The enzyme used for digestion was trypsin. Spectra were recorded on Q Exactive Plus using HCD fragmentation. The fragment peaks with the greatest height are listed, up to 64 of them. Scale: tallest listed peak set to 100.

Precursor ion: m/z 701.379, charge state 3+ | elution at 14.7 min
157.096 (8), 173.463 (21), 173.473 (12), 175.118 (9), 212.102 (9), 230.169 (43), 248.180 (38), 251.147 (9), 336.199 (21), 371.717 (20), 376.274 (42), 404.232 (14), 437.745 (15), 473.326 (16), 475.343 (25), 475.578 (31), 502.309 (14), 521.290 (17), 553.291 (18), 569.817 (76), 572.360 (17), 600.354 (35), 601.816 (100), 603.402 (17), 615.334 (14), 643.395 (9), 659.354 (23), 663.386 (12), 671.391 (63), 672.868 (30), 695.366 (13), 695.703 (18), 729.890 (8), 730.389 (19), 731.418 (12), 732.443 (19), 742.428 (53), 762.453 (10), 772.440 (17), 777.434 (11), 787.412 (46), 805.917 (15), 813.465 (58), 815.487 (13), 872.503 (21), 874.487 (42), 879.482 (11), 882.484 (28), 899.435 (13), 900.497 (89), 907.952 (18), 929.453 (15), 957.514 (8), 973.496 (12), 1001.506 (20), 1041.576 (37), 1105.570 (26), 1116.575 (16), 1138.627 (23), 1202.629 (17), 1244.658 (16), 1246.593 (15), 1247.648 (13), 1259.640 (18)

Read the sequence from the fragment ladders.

The uncharged mass of the precursor at m/z 701.379 (3+) is 2101.115 Da.

Beginning at water plus a proton (19.018), read the y ions from the C-terminus:
y1 376.274: +357.256 = K(+229.16)
y2 475.343: +99.069 = V
y3 603.402: +128.059 = Q
y4 732.443: +129.041 = E
y5 879.482: +147.039 = M(+15.99)
y7 1105.570: +226.088 = tentatively E + P, order unknown
y8 1202.629: +97.059 = P
The gap from the last y ion to the whole peptide (MH+) is 899.49, which corresponds to residues not identified by this step

b fragments, read from the N-terminus, starting with one proton (1.007):
b2 404.232: +403.225 = a mass that would fit S + S, after taking off the terminal +229.16
b4 600.354: +196.122 = tentatively P + V, order unknown
b5 671.391: +71.037 = A
b6 742.428: +71.037 = A
b7 813.465: +71.037 = A
b8 900.497: +87.032 = S

Together the steps give <403.225><196.122>AAASP<226.088>M[+15.9949]EQVK[+229.1629], with each open stretch written as its mass.

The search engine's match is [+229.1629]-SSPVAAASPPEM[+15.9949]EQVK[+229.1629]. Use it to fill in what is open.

403.225 = [+229.1629]-SS (calculated 403.227)
196.122 = PV (calculated 196.121)
226.088 = PE (calculated 226.095)
Its calculated mass is 2101.113 Da, and the precursor gives 2101.115.

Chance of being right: 0.99
What each peak is: 601.816 y8 2+, 900.497 b8, 569.817 y8-CH4SO 2+, 671.391 b5, 813.465 b7, 742.428 b6, 230.169 intact tag, 376.274 y1, 1041.576 y7-CH4SO, 600.354 b4, 882.484 b8-H2O, 1105.570 y7, 475.343 y2, 1138.627 y8-CH4SO, 872.503 a8, 732.443 y4, 553.291 y7 2+, 695.703 parent-NH3 3+, 603.402 y3, 521.290 y7-CH4SO 2+, 572.360 a4, 1202.629 y8, 404.232 b2, 695.366 parent-H2O 3+, 879.482 y5, 643.395 a5